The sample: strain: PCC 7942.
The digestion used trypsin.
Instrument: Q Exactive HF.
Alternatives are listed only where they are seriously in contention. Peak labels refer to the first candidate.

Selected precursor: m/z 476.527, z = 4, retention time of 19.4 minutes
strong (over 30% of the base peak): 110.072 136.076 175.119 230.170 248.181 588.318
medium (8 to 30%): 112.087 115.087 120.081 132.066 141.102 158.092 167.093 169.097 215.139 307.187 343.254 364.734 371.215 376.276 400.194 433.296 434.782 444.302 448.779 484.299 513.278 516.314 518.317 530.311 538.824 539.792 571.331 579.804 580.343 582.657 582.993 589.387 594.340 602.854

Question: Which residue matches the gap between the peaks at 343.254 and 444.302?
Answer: They sit 101.048 apart, and that matches threonine (T) (residue mass 101.048).

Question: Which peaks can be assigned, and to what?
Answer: 175.119 (y(1)); 539.792 (y(9)^2+); 588.318 (y(10)^2+); 343.254 (b(1)); 444.302 (b(2)); 364.734 (b(4)^2+); 448.779 (b(6)^2+); 530.311 (b(7)^2+); 594.340 (b(8)^2+); 158.092 (y(1)-17); 371.215 (y(3)-17); 484.299 (y(4)-17); 571.331 (y(5)-17); 579.804 (y(10)-17^2+); 141.102 (internal PA-28); 169.097 (internal PA); 112.087 (Imm-R-17); 136.076 (Imm-Y); 230.170 (cleaved tag)

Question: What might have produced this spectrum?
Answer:
#1 [TMT6plex]-LTQRPAYQQSIGRR (99%)

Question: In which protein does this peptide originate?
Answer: Glutathione S-transferase (Synpcc7942_1256, Q31NT3), residues 171 to 184.